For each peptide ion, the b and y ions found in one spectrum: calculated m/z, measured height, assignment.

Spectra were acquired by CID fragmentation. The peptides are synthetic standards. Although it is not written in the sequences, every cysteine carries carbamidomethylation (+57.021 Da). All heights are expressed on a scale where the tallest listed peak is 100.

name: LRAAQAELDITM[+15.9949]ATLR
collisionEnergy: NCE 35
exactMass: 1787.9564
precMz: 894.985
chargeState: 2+
x: [740.405, 821.455, 853.489, 968.516, 1049.566]
I: [22.2, 55.6, 11.1, 100.0, 11.1]
assignment: ["b7", "y7", "b8", "b9", "y9"]

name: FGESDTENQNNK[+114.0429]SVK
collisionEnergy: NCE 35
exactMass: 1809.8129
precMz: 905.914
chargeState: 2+
x: [333.213, 334.140, 421.172, 523.273, 536.199, 575.351, 587.794, 637.246, 638.318, 689.394, 695.831, 739.811, 766.289, 783.327, 803.437, 832.861, 880.332, 931.496, 1008.391, 1045.538, 1122.433, 1174.581, 1236.476, 1275.629, 1390.656, 1477.688, 1478.614, 1565.646, 1664.715]
I: [24.0, 8.0, 5.0, 4.0, 28.0, 25.0, 4.0, 9.0, 9.0, 25.0, 13.0, 52.0, 23.0, 2.0, 66.0, 21.0, 25.0, 33.0, 16.0, 100.0, 12.0, 45.0, 8.0, 56.0, 13.0, 7.0, 29.0, 9.0, 12.0]
assignment: ["y3", "b3", "b4", "y8(2+)", "b5", "y4", "y9(2+)", "b6", "y10(2+)", "y5", "y11(2+)", "b12(2+)", "b7", "b13(2+)", "y6", "b14(2+)", "b8", "y7", "b9", "y8", "b10", "y9", "b11", "y10", "y11", "y12", "b12", "b13", "b14"]

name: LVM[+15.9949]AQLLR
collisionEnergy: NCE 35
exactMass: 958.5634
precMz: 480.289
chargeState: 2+
x: [175.119, 213.160, 288.203, 360.195, 374.213, 401.287, 423.747, 431.232, 529.346, 559.291, 600.383, 672.375, 747.418, 785.459, 846.487]
I: [9.0, 25.0, 16.0, 23.0, 55.0, 18.0, 25.0, 8.0, 15.0, 7.0, 44.0, 10.0, 100.0, 11.0, 2.0]
assignment: ["y1", "b2", "y2", "b3", "y6(2+)", "y3", "y7(2+)", "b4", "y4", "b5", "y5", "b6", "y6", "b7", "y7"]

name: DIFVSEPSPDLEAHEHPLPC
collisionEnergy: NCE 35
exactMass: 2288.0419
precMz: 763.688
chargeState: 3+
x: [229.118, 276.101, 376.187, 475.255, 562.287, 691.330, 707.825, 751.341, 752.340, 799.867, 864.388, 907.904, 957.439, 1007.481, 1030.973]
I: [1.0, 2.0, 10.0, 8.0, 3.0, 10.0, 1.0, 2.0, 1.0, 100.0, 13.0, 96.0, 32.0, 5.0, 31.0]
assignment: ["b2", "y2", "b3", "b4", "b5", "b6", "y12(2+)", "y13(2+)", "y6", "y14(2+)", "y15(2+)", "y16(2+)", "y17(2+)", "b18(2+)", "y18(2+)"]

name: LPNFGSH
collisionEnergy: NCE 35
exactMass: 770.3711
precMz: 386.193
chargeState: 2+
x: [156.077, 211.144, 243.109, 281.124, 300.130, 325.187, 329.651, 447.199, 472.255, 561.242, 616.309, 658.294]
I: [3.0, 7.0, 1.0, 4.0, 7.0, 1.0, 100.0, 5.0, 2.0, 22.0, 1.0, 19.0]
assignment: ["y1", "b2", "y2", "y5(2+)", "y3", "b3", "y6(2+)", "y4", "b4", "y5", "b6", "y6"]

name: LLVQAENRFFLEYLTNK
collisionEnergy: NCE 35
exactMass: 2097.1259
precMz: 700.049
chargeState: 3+
x: [227.175, 261.156, 326.244, 362.203, 440.742, 454.302, 462.767, 475.287, 514.277, 525.340, 536.301, 587.811, 609.835, 638.351, 654.382, 665.861, 666.377, 722.883, 730.898, 767.393, 768.425, 787.404, 812.430, 822.923, 868.972, 880.477, 886.952, 919.496, 924.526, 936.486, 976.517, 993.028, 1027.546, 1071.595, 1174.614, 1218.663]
I: [6.0, 1.0, 3.0, 5.0, 1.0, 3.0, 4.0, 4.0, 2.0, 2.0, 5.0, 1.0, 8.0, 11.0, 2.0, 2.0, 5.0, 8.0, 11.0, 12.0, 6.0, 18.0, 10.0, 35.0, 8.0, 15.0, 52.0, 5.0, 1.0, 100.0, 2.0, 8.0, 6.0, 2.0, 1.0, 2.0]
assignment: ["b2", "y2", "b3", "y3", "y7(2+)", "b4", "b8(2+)", "y4", "y8(2+)", "b5", "b9(2+)", "y9(2+)", "b10(2+)", "y5", "b6", "y10(2+)", "b11(2+)", "y11(2+)", "b12(2+)", "y6", "b7", "y12(2+)", "b13(2+)", "y13(2+)", "b14(2+)", "y7", "y14(2+)", "b15(2+)", "b8", "y15(2+)", "b16(2+)", "y16(2+)", "y8", "b9", "y9", "b10"]

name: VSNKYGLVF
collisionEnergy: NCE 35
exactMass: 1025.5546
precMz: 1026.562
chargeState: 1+
x: [429.246, 592.309, 649.330, 726.419, 762.414, 840.461, 861.483]
I: [5.0, 12.0, 4.0, 4.0, 39.0, 4.0, 100.0]
assignment: ["b4", "b5", "b6", "y6", "b7", "y7", "b8"]

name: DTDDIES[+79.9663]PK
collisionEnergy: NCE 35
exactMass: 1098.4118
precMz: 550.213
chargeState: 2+
x: [217.082, 244.166, 332.109, 411.164, 442.176, 447.136, 492.700, 540.207, 560.220, 653.291, 689.262, 768.318, 856.261, 883.344, 953.314]
I: [33.0, 6.0, 9.0, 67.0, 7.0, 26.0, 94.0, 47.0, 17.0, 28.0, 35.0, 36.0, 1.0, 100.0, 1.0]
assignment: ["b2", "y2", "b3", "y3", "y7(2+)", "b4", "y8(2+)", "y4", "b5", "y5", "b6", "y6", "b7", "y7", "b8"]